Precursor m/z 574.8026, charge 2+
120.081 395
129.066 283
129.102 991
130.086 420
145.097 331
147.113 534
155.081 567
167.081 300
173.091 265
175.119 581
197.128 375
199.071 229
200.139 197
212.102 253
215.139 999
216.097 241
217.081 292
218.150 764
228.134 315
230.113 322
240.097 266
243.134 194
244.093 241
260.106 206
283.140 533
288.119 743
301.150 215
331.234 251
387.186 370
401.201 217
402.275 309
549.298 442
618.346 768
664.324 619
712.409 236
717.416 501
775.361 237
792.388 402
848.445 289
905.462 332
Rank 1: ATQMVSEAIAK
How sure: 0.99
Mods: none; Error: -0.1 ppm; Intensity explained: 50%; Cleavages seen: 8 of 10; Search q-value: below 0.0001; Species: Proteus mirabilis; Precursor neutral mass: 1147.591 Da; Residues the ladder does not order: A1-T2, S6-E7
Peaks accounted for: 129.102: y1-18 | 130.086: y1-17 | 145.097: a2 | 147.113: y1 | 155.081: b2-18 | 173.091: b2 | 200.139: y2-18 | 218.150: y2 | 283.140: b3-18 | 288.119: internal SEA | 301.150: b3 | 331.234: y3 | 387.186: internal VSEA | 401.201: internal SEAI | 402.275: y4 | 618.346: y6 | 717.416: y7
Looks chimeric with: EILQDSSVTR (2+), giving 175.119: y1 | 243.134: b2 | 549.298: y5 | 664.324: y6 | 792.388: y7 | 905.462: y8

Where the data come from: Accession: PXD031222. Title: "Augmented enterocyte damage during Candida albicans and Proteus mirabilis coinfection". The study's record names Candida albicans and Proteus mirabilis HI4320. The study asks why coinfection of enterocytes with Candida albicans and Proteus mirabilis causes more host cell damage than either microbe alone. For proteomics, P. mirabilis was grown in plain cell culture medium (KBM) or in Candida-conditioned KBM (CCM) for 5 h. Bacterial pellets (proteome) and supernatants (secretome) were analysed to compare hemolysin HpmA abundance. The sample: strain: HI4320; medium: KBM cell culture medium; treatment: none (unconditioned medium); time: 5 h. The proteins underwent trypsin digestion. Note that the instrument was Q Exactive HF.